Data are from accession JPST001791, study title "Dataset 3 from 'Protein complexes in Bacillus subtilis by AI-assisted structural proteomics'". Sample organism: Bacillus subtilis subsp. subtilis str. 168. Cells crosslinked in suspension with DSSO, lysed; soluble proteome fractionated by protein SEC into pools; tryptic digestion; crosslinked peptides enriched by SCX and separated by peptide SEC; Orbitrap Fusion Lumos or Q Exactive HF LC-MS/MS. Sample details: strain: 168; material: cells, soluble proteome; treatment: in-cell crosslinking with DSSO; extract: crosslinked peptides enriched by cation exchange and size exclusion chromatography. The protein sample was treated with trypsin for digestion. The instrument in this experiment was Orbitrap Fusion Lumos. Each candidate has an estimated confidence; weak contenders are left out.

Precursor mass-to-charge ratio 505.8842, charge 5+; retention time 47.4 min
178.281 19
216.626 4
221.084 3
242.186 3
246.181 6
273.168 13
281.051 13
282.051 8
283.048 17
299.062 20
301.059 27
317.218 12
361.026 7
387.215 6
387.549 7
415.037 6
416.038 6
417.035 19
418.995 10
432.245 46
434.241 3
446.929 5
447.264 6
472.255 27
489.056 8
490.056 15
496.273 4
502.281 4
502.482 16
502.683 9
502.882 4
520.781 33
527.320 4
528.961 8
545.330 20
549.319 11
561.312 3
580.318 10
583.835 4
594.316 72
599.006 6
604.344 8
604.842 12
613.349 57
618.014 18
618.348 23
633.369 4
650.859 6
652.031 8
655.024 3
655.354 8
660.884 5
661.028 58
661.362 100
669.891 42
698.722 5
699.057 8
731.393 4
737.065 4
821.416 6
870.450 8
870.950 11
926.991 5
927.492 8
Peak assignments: 246.181 is y2, 317.218 is y3, 432.245 is y4, 216.626 is y4 2+, 545.330 is y5, 273.168 is y5 2+, 731.393 is y7, 549.319 is y10 2+, 613.349 is y11 2+, 669.891 is y12 2+, 446.929 is y12 3+, 242.186 is b2, 527.320 is b5, 472.255 is b8 2+, 520.781 is b9 2+, 594.316 is b10 2+, 650.859 is b11 2+, 434.241 is b11 3+, 528.961 is b13 3+, 561.312 is b14 3+, 599.006 is b15 3+, 618.014 is b16 3+, 661.028 is b17 3+, 698.722 is b18 3+, 737.065 is b19 3+, 604.344 is y11-H2O 2+, 660.884 is y12-H2O 2+, 502.281 is parent-H2O 5+, 502.482 is parent-NH3 5+, 447.264 is y12 3+ isotope, 502.683 is parent-NH3 5+ isotope, 502.882 is parent-NH3 5+ 2nd isotope, 618.348 is b16 3+ isotope, 661.362 is b17 3+ isotope, 699.057 is b18 3+ isotope
Plausible peptides:
* KLVGEMREPFLQRPLGELDAVK: 0.99
Elemental formula: C113H189N31O32S | Theoretical neutral mass: 2524.3836 Da | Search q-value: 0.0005 | From protein: Iron-sulfur cluster carrier protein (salA, P50863) | Position in protein: 9-30 | Protein's organism: Bacillus subtilis | Measured neutral mass: 2524.385 Da | Order taken from the database: K1-L2, V3-E5, M6-E8, V21-K22